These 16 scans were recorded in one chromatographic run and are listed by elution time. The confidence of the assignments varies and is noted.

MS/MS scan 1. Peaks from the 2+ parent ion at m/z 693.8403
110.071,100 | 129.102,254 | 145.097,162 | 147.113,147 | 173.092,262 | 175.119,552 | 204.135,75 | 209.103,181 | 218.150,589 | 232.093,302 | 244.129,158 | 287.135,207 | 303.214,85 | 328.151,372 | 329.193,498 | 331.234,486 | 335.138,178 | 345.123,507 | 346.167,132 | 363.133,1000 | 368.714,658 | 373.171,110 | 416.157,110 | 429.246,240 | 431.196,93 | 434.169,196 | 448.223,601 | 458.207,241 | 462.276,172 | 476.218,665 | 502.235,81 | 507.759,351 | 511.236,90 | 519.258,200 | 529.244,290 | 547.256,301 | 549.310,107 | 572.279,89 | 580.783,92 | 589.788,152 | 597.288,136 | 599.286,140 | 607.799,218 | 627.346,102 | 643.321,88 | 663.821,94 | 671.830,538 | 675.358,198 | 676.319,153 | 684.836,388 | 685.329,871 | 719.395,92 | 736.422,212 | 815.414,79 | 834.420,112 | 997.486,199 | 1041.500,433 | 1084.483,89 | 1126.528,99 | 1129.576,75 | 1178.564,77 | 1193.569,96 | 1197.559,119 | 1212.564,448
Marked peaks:
y1: 175.119
y2: 303.214
y5: 736.422
y5++: 368.714
y7++: 507.759
y8++: 572.279
y9++: 607.799
y10++: 643.321
b2: 173.092
b3: 244.129
b4: 373.171
b10: 1212.564
y5-NH3: 719.395
y6-NH3: 834.420
y7-NH3: 997.486
y8-NH3: 1126.528
y9-NH3: 1197.559
y9-NH3++: 599.286
a2: 145.097
prec-H2O++: 684.836
prec-NH3++: 685.329
Putative IDs:
#1 TAAEYDNYRKR (0.90)

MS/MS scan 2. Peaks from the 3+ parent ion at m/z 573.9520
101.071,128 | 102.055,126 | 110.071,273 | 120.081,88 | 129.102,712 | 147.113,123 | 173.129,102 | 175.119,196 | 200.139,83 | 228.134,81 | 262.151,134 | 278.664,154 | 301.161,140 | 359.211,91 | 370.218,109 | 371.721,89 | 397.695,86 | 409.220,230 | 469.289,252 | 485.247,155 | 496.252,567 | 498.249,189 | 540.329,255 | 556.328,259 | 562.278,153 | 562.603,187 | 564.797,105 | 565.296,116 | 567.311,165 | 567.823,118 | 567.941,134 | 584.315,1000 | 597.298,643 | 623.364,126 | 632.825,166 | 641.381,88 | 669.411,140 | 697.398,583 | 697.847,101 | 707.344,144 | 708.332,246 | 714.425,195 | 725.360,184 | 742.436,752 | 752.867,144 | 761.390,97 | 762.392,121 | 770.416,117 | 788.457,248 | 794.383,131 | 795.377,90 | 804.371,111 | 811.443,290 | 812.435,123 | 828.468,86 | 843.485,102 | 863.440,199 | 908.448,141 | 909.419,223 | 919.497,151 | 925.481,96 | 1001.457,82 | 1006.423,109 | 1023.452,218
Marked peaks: none
Putative IDs: not identified

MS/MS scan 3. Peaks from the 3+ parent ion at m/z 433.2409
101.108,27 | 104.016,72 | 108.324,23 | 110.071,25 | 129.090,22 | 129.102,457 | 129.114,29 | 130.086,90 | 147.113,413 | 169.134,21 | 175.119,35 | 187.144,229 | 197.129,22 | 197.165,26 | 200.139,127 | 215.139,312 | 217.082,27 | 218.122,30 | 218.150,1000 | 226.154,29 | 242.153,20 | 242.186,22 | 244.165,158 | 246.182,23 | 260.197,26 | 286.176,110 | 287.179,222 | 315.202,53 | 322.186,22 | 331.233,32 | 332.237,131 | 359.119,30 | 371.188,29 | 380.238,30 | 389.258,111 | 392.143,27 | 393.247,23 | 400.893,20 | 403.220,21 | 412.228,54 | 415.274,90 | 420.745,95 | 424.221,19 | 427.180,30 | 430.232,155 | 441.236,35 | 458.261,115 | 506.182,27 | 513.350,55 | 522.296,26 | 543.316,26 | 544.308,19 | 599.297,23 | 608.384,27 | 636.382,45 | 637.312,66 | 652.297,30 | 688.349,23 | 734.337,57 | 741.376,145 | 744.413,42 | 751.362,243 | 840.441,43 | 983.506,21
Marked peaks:
y1: 147.113
y2: 244.165
y3: 315.202
y4: 430.232
y5: 543.316
y7: 741.376
y7++: 371.188
y8: 840.441
b2: 242.186
b4: 458.261
b9: 983.506
y1-H2O: 129.102
y1-NH3: 130.086
y2-H2O: 226.154
b4-NH3: 441.236
a1: 101.108
int. DT(-18.01)LD: 427.180
Putative IDs:
#1 KITDVDT(-18.01)LDAPK (0.50)
#2 KITDVD(-18.01)TLDAPK (0.40)

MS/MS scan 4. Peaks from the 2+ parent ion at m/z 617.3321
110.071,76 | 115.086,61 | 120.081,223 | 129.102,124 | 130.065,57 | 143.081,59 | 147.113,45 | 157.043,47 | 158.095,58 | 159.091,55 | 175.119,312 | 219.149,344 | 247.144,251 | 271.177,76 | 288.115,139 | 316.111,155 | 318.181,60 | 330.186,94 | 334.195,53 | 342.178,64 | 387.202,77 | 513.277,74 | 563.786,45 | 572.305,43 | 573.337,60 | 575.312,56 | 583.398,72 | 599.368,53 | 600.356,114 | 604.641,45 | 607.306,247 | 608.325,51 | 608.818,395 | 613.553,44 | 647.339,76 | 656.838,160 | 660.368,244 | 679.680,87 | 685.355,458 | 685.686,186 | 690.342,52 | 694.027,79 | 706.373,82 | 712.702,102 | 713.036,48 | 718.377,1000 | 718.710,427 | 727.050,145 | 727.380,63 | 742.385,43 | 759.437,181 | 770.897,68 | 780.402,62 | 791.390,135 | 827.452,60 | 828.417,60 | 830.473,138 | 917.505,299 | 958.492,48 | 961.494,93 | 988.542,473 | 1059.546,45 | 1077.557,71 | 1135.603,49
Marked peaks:
y1: 175.119
y9: 1077.557
b7: 827.452
b8: 958.492
b9: 1059.546
y1-NH3: 158.095
prec-H2O++: 608.325
prec-NH3++: 608.818
Putative IDs:
#1 RGVC(+71.04)LQVMTR (0.35)

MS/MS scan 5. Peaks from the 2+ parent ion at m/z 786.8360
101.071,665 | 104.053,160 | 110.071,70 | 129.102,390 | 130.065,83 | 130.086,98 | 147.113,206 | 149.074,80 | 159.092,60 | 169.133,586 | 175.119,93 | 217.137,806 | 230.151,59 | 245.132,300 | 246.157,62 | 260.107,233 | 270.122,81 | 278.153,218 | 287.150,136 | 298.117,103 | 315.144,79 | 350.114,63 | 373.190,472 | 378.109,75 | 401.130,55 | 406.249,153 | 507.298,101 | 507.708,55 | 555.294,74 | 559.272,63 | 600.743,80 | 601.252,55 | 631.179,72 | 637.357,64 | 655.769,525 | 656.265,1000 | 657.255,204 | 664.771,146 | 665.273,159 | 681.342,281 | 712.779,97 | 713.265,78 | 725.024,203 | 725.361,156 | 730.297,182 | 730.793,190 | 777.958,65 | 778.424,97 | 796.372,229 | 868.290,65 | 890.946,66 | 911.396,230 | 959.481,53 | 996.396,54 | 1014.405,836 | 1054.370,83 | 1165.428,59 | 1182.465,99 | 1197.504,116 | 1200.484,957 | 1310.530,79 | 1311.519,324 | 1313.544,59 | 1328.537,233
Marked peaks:
y1: 147.113
y2: 278.153
y3: 406.249
y4: 507.298
y5: 681.342
y6: 796.372
y7: 911.396
y8: 1014.405
y8++: 507.708
y9: 1200.484
y9++: 600.743
y10: 1328.537
y10++: 664.771
y11++: 730.297
b2: 245.132
b3: 373.190
b4: 559.272
y1-H2O: 129.102
y1-NH3: 130.086
y8-H2O: 996.396
y9-H2O: 1182.465
y10-H2O: 1310.530
y10-NH3: 1311.519
y10-H2O++: 655.769
y10-NH3++: 656.265
a2: 217.137
int. TK: 230.151
int. MQ: 260.107
int. QW-CO: 287.150
int. QW: 315.144
imm. Q: 101.071
imm. M: 104.053
imm. W: 159.092
y10++ isotope: 665.273
y11++ isotope: 730.793
Putative IDs:
#1 LMQWCDDC(+71.04)TKMK (0.90)

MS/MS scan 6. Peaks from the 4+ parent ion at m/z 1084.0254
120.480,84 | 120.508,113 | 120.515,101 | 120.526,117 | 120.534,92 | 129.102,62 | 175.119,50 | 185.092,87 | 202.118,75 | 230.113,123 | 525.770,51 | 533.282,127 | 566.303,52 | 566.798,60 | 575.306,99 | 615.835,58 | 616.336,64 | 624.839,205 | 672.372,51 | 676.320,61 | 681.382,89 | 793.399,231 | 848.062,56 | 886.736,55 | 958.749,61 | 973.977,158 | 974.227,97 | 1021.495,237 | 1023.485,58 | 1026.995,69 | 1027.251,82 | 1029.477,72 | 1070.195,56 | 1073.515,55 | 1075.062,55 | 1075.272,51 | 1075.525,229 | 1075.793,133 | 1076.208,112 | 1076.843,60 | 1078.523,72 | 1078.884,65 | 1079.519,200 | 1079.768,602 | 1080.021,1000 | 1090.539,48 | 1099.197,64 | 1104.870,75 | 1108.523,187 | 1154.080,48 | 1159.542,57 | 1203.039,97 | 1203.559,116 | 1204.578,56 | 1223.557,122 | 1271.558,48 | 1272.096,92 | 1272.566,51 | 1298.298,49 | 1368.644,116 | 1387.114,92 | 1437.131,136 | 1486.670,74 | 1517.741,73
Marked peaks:
y1: 175.119
y4: 533.282
y6: 793.399
y8: 1021.495
y9: 1108.523
y10: 1223.557
y11++: 676.320
y19++: 1159.542
y20++: 1203.039
y21++: 1271.558
y21+++: 848.062
y24++: 1437.131
y25++: 1486.670
y35+++: 1368.644
b2: 230.113
b9++: 525.770
b10++: 575.306
b11++: 624.839
b12++: 681.382
b20++: 1154.080
b21++: 1204.578
b29+++: 1104.870
b10-H2O++: 566.303
b10-NH3++: 566.798
b11-H2O++: 615.835
b11-NH3++: 616.336
b12-H2O++: 672.372
a2: 202.118
prec-H2O++++: 1079.519
prec-NH3++++: 1079.768
int. SP: 185.092
prec-NH3++++ isotope: 1080.021
Putative IDs:
#1 QTPDQRPNIVVIVTDDHSYQTLGTC(+71.04)EKDSPMPYPNFR (0.65)

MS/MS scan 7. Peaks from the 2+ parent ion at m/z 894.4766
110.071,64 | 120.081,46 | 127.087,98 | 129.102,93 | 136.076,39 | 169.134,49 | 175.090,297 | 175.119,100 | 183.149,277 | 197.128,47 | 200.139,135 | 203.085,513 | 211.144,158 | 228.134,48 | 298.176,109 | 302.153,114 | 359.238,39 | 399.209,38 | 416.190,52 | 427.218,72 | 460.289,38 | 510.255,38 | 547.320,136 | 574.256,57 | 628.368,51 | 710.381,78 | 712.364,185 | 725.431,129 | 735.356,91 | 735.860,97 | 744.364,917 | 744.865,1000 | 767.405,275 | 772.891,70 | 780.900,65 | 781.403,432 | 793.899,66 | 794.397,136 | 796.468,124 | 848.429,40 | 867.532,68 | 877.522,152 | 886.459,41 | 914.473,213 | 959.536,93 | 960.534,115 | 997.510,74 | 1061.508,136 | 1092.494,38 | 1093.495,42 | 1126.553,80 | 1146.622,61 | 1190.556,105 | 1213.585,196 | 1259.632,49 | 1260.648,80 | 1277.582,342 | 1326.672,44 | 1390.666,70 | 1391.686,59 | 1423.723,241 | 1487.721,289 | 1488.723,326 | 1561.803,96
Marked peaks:
y5: 628.368
y6: 725.431
y7: 796.468
y8: 959.536
y13++: 780.900
b2: 228.134
b11: 1259.632
b13++: 772.891
y1-H2O: 129.102
a2: 200.139
imm. F: 120.081
imm. Y: 136.076
Putative IDs:
#1 NLPGFNWYAPVERPK (0.70)

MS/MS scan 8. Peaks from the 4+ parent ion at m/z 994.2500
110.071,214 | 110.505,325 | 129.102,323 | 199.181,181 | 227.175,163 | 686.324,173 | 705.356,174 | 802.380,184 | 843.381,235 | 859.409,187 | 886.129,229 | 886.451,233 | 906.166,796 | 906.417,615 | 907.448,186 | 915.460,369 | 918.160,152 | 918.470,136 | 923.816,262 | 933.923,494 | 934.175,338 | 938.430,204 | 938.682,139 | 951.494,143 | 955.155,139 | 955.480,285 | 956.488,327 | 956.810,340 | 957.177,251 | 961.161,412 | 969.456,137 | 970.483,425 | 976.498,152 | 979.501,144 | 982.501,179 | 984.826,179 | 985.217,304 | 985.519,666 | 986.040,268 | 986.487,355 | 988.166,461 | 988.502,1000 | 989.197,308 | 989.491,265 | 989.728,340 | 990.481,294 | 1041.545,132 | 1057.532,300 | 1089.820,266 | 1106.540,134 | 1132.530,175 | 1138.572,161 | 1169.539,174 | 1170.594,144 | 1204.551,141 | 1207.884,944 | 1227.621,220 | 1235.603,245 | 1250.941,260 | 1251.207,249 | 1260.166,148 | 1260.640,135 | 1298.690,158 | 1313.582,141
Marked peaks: none
Putative IDs: no confident match

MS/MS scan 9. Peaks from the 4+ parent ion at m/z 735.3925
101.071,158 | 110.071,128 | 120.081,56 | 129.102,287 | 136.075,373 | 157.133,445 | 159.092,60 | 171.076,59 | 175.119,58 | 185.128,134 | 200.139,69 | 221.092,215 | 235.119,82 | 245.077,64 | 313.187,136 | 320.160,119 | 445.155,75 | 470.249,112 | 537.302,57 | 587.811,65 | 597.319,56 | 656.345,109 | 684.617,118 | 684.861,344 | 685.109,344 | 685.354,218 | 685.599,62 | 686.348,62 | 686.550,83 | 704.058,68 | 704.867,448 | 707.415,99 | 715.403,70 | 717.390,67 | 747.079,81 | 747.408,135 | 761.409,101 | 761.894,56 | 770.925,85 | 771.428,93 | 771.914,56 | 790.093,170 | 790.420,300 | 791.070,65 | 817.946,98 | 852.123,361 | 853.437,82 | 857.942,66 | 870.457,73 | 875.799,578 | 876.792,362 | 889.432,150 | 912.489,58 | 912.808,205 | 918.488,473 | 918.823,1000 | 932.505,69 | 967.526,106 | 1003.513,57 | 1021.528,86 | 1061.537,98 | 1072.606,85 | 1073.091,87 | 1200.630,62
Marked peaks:
y1: 175.119
y9++: 597.319
y12++: 770.925
y17+++: 704.058
y18+++: 747.079
y19+++: 790.093
y20+++: 852.123
y21+++: 875.799
y22+++: 918.488
y23++++: 717.390
b2: 185.128
b3: 313.187
y7-NH3: 932.505
b16-H2O++: 912.489
a2: 157.133
imm. Q: 101.071
imm. H: 110.071
imm. F: 120.081
imm. W: 159.092
y18+++ isotope: 747.408
y12++ isotope: 771.428
y19+++ isotope: 790.420
y22+++ isotope: 918.823
Putative IDs:
#1 AIQAWEEALRQTPLHPFFRTELQR at M+1 (0.55)

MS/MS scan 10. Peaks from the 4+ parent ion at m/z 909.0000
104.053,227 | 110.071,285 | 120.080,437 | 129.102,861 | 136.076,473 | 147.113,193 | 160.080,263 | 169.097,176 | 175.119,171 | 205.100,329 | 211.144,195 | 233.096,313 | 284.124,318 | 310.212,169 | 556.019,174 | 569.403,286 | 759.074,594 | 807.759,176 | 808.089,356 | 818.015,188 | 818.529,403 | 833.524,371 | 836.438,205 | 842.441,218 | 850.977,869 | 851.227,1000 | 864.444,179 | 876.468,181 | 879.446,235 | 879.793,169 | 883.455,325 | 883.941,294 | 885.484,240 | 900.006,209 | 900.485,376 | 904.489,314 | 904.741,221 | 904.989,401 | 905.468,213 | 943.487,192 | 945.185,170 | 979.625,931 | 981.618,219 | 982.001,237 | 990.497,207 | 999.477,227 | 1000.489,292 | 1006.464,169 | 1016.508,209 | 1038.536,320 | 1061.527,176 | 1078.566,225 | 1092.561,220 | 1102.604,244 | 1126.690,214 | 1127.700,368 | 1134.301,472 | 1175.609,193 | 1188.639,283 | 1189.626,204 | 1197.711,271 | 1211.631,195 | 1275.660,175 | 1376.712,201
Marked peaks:
y1: 147.113
y5: 569.403
y9: 979.625
y10: 1126.690
y11: 1197.711
y15++: 818.015
b2: 233.096
b17++: 999.477
y1-H2O: 129.102
a2: 205.100
prec-NH3++++: 904.489
int. PVL: 310.212
imm. M: 104.053
imm. H: 110.071
imm. F: 120.080
prec-NH3++++ isotope: 904.741
prec-NH3++++ 2nd isotope: 904.989
y10 isotope: 1127.700
Putative IDs:
#1 MTPGFHWTLRPSVKEDDPVLKAFPAELPLLVK at M+1 (0.60)

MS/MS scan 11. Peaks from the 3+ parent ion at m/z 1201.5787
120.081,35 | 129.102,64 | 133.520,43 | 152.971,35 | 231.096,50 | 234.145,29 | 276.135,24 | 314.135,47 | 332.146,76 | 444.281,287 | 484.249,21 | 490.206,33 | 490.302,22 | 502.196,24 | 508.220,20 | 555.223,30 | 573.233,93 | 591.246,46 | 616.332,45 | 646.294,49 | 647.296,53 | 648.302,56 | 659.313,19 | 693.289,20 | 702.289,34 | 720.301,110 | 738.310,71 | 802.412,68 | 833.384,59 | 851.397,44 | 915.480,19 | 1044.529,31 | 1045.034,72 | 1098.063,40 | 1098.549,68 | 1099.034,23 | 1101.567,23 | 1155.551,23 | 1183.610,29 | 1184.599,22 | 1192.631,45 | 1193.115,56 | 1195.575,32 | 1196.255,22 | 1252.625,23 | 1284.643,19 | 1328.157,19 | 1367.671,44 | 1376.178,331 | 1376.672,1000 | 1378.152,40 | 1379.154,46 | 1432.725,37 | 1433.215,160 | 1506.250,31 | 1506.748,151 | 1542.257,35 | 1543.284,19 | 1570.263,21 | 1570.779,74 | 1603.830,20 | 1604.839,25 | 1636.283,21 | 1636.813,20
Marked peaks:
y2: 234.145
y4: 444.281
y6: 616.332
y7: 802.412
y8: 915.480
y19++: 1098.549
y24++: 1328.157
y25++: 1376.672
y26++: 1433.215
y27++: 1506.748
y28++: 1542.257
y29++: 1570.779
y30++: 1636.283
b2: 231.096
b3: 332.146
b6: 591.246
b7: 738.310
b8: 851.397
y1-H2O: 129.102
y25-H2O++: 1367.671
b3-H2O: 314.135
b5-H2O: 502.196
b6-H2O: 573.233
b7-H2O: 720.301
b8-H2O: 833.384
prec-H2O+++: 1195.575
int. GAF: 276.135
imm. F: 120.081
Putative IDs:
#1 TETMGAFIPSSAVDYN(+0.98)EGRPVEYTAIWGDPLSK (0.35)

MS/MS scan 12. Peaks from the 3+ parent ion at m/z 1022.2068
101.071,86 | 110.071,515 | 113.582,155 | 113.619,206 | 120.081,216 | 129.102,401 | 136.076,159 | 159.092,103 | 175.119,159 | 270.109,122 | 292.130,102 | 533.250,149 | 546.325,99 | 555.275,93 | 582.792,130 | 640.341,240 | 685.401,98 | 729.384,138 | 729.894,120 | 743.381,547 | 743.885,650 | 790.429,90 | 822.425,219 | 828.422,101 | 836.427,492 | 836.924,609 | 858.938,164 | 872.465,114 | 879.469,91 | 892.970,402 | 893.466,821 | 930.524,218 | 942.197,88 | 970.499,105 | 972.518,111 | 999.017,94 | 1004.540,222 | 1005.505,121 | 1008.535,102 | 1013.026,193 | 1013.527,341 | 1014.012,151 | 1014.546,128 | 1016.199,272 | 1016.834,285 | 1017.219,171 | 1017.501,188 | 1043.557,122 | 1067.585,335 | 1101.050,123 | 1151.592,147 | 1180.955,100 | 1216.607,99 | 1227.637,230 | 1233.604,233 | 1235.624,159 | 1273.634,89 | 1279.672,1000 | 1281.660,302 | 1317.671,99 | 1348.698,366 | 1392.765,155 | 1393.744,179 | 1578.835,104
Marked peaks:
y1: 175.119
y9: 930.524
y10: 1067.585
y12: 1279.672
y12++: 640.341
y13: 1392.765
y14: 1578.835
b4: 533.250
b10++: 582.792
b11: 1235.624
b12: 1348.698
b13++: 743.381
b14++: 836.427
b15++: 892.970
b17++: 999.017
y21-NH3++: 1151.592
prec-NH3+++: 1016.199
imm. H: 110.071
imm. F: 120.081
imm. W: 159.092
b13++ isotope: 743.885
b14++ isotope: 836.924
b15++ isotope: 893.466
Putative IDs:
#1 NRFDIVFSNAALHWIPDHGTLLNAVSR at M+1 (0.90)

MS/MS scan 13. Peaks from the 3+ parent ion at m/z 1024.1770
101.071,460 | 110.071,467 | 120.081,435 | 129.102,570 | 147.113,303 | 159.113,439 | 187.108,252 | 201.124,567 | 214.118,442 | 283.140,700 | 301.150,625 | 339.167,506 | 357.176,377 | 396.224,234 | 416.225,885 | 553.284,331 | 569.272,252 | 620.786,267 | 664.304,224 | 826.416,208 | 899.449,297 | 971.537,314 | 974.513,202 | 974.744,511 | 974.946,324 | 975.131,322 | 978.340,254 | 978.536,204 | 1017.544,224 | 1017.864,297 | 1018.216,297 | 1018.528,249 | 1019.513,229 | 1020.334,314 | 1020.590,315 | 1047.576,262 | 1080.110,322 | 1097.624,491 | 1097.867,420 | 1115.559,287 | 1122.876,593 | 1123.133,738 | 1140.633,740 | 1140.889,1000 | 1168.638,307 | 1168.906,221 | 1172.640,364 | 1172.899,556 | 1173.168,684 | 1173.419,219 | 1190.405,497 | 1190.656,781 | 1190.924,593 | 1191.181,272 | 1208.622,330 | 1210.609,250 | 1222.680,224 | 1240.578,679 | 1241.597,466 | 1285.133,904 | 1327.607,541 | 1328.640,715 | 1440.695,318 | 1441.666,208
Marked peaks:
y4: 416.225
y5: 553.284
y8: 899.449
y11: 1240.578
y11++: 620.786
y12: 1327.607
y12++: 664.304
y13: 1440.695
y24++: 1285.133
y25++: 1328.640
b2: 214.118
b3: 301.150
b3-H2O: 283.140
b4-H2O: 396.224
int. PGWID: 569.272
imm. Q: 101.071
imm. H: 110.071
imm. F: 120.081
Putative IDs:
#1 VNSISPGWIDTGVFGVLSPEDAFQHPSGR at M+1 (0.90)

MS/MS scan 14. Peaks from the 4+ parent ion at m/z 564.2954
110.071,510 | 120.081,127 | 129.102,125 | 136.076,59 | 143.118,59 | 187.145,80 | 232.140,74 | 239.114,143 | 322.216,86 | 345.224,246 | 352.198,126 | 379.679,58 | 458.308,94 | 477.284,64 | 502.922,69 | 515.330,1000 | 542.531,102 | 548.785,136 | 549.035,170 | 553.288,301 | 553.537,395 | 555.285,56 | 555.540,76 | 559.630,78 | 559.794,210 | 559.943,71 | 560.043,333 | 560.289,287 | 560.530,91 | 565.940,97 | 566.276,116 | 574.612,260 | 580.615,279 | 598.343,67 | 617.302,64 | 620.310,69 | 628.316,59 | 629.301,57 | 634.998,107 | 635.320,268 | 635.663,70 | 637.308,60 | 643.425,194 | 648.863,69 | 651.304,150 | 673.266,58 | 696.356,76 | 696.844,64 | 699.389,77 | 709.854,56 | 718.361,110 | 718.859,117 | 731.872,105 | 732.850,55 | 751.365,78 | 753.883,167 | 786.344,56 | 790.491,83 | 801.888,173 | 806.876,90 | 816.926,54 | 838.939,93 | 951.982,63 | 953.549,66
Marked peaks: none
Putative IDs: unassigned

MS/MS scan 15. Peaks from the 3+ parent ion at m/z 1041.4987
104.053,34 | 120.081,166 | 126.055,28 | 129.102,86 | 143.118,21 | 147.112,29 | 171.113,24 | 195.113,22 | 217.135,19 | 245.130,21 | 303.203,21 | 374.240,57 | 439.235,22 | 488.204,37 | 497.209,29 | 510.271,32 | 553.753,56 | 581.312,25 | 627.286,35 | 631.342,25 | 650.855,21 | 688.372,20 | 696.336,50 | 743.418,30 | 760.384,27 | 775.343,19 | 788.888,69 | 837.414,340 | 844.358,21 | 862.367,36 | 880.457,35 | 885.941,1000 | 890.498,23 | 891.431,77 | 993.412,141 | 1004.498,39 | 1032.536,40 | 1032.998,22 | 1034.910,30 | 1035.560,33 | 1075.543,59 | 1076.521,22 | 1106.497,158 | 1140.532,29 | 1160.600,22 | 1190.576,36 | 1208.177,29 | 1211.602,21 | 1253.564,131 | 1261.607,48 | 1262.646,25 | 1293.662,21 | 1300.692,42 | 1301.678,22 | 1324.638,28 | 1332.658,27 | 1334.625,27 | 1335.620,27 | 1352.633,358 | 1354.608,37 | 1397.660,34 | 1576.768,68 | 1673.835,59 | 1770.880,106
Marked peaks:
y1: 147.112
y3: 303.203
y4: 374.240
y7: 631.342
y8: 760.384
y9: 891.431
y10: 1004.498
y11: 1075.543
y12: 1190.576
y13: 1261.607
y14: 1332.658
y16: 1576.768
y16++: 788.888
y17: 1673.835
y17++: 837.414
y18: 1770.880
y18++: 885.941
b7: 775.343
b8: 862.367
b9: 993.412
b9++: 497.209
b10: 1106.497
b10++: 553.753
b11: 1253.564
b11++: 627.286
b12: 1352.633
y1-H2O: 129.102
b8-H2O: 844.358
b9-H2O++: 488.204
b12-H2O: 1334.625
b12-NH3: 1335.620
a12: 1324.638
int. PP: 195.113
int. MI-CO: 217.135
int. MI: 245.130
int. PPPF: 439.235
int. PPPFA: 510.271
int. PPPFAA: 581.312
imm. M: 104.053
imm. F: 120.081
Putative IDs:
#1 KATDC(+71.04)NASMIFVPPPFAADAIMEAADAGVK (0.35)

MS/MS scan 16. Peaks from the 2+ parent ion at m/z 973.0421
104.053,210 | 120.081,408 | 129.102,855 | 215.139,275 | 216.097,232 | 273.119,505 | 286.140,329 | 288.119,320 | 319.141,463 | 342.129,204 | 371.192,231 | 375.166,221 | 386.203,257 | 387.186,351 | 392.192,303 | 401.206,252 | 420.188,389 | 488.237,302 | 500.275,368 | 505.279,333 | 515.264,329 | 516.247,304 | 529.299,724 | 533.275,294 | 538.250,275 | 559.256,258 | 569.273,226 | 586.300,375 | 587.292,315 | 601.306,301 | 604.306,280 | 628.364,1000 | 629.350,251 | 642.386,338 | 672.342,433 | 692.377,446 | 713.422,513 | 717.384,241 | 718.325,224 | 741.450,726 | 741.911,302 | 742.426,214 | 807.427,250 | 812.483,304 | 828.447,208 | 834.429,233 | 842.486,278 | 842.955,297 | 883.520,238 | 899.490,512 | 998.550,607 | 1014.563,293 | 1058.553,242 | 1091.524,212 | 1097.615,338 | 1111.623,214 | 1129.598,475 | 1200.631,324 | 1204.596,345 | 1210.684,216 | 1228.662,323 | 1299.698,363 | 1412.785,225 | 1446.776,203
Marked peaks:
y8: 834.429
b2: 215.139
b4: 401.206
b5: 500.275
b8: 828.447
b10: 998.550
b11: 1111.623
y1-H2O: 129.102
y9-CH4SO: 883.520
imm. M: 104.053
Putative IDs:
#1 ITDAVITNGLLAM(+15.99)VDAAIK (0.40)

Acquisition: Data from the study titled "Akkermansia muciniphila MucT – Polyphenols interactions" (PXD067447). Species of origin: Akkermansia muciniphila ATCC BAA-835. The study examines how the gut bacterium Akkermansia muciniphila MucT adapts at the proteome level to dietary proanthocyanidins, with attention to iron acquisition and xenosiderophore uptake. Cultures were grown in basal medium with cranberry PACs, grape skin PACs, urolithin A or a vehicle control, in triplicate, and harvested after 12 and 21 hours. Sample conditions: strain: MucT (ATCC BAA-835); material: cells; medium: basal medium; treatment: vehicle control; time: 21 h. Digestion protease: trypsin. Run on Orbitrap Exploris 480, fragmented with HCD.